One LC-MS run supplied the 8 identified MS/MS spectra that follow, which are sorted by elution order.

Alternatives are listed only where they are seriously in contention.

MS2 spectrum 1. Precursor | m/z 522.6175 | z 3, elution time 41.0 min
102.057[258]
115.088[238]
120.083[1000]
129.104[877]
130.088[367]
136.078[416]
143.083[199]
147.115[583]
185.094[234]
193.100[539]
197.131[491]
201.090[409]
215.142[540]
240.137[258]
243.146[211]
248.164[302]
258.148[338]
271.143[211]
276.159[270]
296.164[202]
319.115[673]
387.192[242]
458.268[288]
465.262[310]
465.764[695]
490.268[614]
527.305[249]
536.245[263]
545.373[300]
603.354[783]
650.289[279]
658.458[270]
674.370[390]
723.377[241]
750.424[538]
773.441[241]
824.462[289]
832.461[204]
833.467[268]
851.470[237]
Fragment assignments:
120.083,immonium F
129.104,y1-H2O
603.354,y5
490.268,y4
147.115,y1
750.424,y6
130.088,y1-NH3
258.148,b2
248.164,y2
833.467,y7-H2O
102.057,a1
240.137,b2-H2O
851.470,y7
Possible identities:
1. EKDAVATTFLNQTK | 99%
Chemical formula: C68H112N18O24
Error: +13.4 ppm
Cleavages seen: 7 of 13
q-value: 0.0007
Residues whose order the peaks leave open: E1-K2, D3-T7, N11-Q12
Probable second peptide in the scan: GGGVVFGPTPR [z=2] - b4 271.143, y5 527.305, y6 674.370, y7 773.441

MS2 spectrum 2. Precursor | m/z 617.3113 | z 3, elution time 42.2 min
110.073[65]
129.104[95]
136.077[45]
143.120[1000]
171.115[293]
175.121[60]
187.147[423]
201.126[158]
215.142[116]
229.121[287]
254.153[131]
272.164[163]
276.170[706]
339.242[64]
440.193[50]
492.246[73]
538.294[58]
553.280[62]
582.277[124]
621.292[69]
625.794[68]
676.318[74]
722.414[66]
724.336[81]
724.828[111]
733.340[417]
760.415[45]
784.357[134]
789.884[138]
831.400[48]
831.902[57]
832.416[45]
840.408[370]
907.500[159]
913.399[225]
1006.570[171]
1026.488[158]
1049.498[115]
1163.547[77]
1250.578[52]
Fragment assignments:
143.120,a2
276.170,y2
187.147,internal IT-CO
733.340,y12²⁺
840.408,y14²⁺
171.115,b2
913.399,y7
272.164,b3
1026.488,y8
789.884,y13²⁺
784.357,y6
254.153,b3-H2O
582.277,y9²⁺
215.142,internal IT
724.828,y12-NH3²⁺
724.336,y12-H2O²⁺
1163.547,y9
676.318,y11²⁺
492.246,y4
621.292,y5
625.794,y10²⁺
110.073,immonium H
175.121,y1
831.902,y14-NH3²⁺
1250.578,y10
440.193,internal NTSH
831.400,y14-H2O²⁺
136.077,immonium Y
Possible identities:
1. GITINTSHIEYETDTR | 99%
Chemical formula: C78H124N22O30
Error: +14.4 ppm
Cleavages seen: 13 of 15
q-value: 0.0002
Residues whose order the peaks leave open: G1-I2, T13-D14
Probable second peptide in the scan: VEVGQAIYVEK [z=2] - b2 229.121, y4 538.294, y6 722.414, y8 907.500, y9 1006.570

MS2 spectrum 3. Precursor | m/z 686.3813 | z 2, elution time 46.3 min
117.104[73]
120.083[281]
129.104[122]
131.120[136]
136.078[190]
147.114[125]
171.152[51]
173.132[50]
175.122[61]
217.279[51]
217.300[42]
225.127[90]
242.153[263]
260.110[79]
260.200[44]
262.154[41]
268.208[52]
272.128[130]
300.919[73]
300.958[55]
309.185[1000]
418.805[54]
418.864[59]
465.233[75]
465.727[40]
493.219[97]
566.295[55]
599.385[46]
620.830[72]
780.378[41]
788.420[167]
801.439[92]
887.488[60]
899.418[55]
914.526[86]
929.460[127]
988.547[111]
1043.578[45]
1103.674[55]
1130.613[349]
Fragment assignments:
1130.613,y10
242.153,b2
147.114,y1
129.104,y1-H2O
801.439,y7
225.127,b2-NH3
914.526,y8
620.830,y11-H2O²⁺
599.385,y5
1043.578,y9
260.200,y2
Possible identities:
1. IQSELDSPEILK | 99%
Chemical formula: C60H102N14O22
Error: +13.6 ppm
Cleavages seen: 7 of 11
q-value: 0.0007
Residues whose order the peaks leave open: I1-Q2, D6-S7, P8-I10

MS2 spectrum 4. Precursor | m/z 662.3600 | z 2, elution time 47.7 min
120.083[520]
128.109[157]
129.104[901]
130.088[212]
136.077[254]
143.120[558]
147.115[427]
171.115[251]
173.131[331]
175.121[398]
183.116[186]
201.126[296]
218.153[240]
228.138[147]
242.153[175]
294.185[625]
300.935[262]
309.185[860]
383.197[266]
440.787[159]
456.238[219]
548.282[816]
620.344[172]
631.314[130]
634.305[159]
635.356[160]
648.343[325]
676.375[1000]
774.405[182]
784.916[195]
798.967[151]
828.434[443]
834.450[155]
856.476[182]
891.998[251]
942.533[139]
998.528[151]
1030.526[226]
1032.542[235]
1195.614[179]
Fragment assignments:
676.375,y6
129.104,y1-H2O
294.185,y2
120.083,immonium F
147.115,y1
648.343,b5
383.197,internal PGLD
136.077,immonium Y
1032.542,y9
1030.526,b9
130.088,y1-NH3
1195.614,y10
620.344,a5
631.314,b5-NH3
Possible identities:
1. KYDQIPGLDFK | 99%
Chemical formula: C62H94N14O18
Error: +13.9 ppm
Cleavages seen: 5 of 10
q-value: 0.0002
Residues whose order the peaks leave open: D3-I5, P6-D9

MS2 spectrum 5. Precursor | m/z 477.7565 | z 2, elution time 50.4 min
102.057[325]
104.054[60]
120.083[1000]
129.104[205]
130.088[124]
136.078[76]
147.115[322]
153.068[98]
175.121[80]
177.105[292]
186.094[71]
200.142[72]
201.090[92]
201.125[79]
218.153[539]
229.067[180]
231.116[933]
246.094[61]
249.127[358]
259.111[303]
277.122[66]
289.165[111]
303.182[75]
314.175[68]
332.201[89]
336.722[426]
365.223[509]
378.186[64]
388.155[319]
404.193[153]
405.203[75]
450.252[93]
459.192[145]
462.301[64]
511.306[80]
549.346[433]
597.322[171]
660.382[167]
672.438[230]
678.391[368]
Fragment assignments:
120.083,immonium F
218.153,y2
365.223,y3
549.346,y5
678.391,y6
249.127,a2
102.057,a1
147.115,y1
388.155,b3-H2O
259.111,b2-H2O
129.104,y1-H2O
660.382,y6-H2O
459.192,b4-H2O
130.088,y1-NH3
201.090,internal EA
332.201,internal ALF
201.125,y2-NH3
200.142,y2-H2O
314.175,internal EAL
277.122,b2
Possible identities:
1. EFEALFAK | 99%
Chemical formula: C46H67N9O13
Error: +13.2 ppm
Cleavages seen: 5 of 7
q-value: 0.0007
Residues whose order the peaks leave open: E1-F2, A4-L5

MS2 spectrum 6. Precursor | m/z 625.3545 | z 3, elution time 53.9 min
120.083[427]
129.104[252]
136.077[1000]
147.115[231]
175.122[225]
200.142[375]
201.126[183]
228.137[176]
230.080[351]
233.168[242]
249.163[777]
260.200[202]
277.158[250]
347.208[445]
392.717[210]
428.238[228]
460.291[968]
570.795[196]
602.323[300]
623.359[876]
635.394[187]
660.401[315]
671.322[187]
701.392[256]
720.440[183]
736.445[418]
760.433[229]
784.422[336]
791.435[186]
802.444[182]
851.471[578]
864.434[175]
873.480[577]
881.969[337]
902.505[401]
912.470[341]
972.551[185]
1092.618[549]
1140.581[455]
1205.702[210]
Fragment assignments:
873.480,b9
902.505,y8
660.401,y6
602.323,b6
701.392,b7
129.104,y1-H2O
147.115,y1
428.238,b9-H2O²⁺
392.717,b8-H2O²⁺
260.200,y2
972.551,b10
802.444,b8
Possible identities:
1. KGSESLVTAVNQSIAEIK | 90%
Chemical formula: C80H140N22O29
Error: +13.9 ppm
Cleavages seen: 8 of 17
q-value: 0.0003
Residues whose order the peaks leave open: K1-L6, N11-Q12, S13-E16
Probable second peptide in the scan: IYEQHLGAIDLYLTAR [z=3] - y1 175.122, b2 277.158, y3 347.208, y4 460.291, y5 623.359, b5 671.322, y6 736.445, y7 851.471, b8 912.470, y10 1092.618, b10 1140.581, y11 1205.702

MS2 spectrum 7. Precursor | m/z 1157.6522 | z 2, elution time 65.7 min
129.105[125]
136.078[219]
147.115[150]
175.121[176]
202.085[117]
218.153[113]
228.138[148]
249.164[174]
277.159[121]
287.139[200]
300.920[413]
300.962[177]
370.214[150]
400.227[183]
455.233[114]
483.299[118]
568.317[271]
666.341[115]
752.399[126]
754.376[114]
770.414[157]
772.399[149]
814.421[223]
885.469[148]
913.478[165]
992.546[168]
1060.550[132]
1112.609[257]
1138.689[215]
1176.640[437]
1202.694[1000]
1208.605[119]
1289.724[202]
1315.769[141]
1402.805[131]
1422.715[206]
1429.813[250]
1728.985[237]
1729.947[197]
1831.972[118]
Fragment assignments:
1202.694,y11
568.317,b6-H2O
1112.609,b11
1429.813,y13
1728.985,y16
1138.689,y11-CH4SO
287.139,b3
400.227,b4
992.546,y9
147.115,y1
772.399,b8
885.469,b9
1315.769,y12
129.105,y1-H2O
754.376,b8-H2O
218.153,y2
Possible identities:
1. ATNLSVGELNLPITSVM[Oxidation]NLLAK | 90%
Chemical formula: C101H176N26O33S
Error: +12.3 ppm
Cleavages seen: 10 of 21
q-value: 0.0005
Residues whose order the peaks leave open: A1-N3, S5-V6, G7-E8, P12-I13, T14-L20

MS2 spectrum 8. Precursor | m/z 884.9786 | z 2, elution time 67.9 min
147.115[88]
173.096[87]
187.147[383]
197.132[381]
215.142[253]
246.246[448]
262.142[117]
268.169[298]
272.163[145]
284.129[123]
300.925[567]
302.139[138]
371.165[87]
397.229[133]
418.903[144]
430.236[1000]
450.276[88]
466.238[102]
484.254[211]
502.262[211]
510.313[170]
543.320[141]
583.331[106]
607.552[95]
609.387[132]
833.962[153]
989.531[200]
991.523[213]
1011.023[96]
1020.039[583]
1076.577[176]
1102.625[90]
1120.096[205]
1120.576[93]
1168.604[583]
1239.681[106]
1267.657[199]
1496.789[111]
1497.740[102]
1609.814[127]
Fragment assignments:
1168.604,y10
187.147,a2
197.132,b2-H2O
215.142,b2
484.254,b5-H2O
502.262,b5
1267.657,y11
272.163,b3
583.331,b6-H2O
1497.740,y13
147.115,y1
Possible identities:
1. TIGMVVPDVTDLFFSK | 90%
Chemical formula: C82H129N17O24S
Error: +17.5 ppm
Cleavages seen: 5 of 15
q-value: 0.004
Residues whose order the peaks leave open: T1-I2, M4-V5, P7-S15
Probable second peptide in the scan: LTAESIGSEVGIDAAHIFAEVLPADK [z=3] - y2 262.142, y4 430.236, y5 543.320, y10 1102.625, y11 1239.681, y14 1496.789

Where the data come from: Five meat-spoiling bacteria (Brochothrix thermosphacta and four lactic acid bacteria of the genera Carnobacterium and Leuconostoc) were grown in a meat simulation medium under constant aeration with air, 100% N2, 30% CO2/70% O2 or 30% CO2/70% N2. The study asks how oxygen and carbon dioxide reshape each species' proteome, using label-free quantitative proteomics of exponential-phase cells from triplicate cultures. Proteins were digested with trypsin. For these measurements the instrument was Q Exactive HF-X and fragmentation was done by HCD.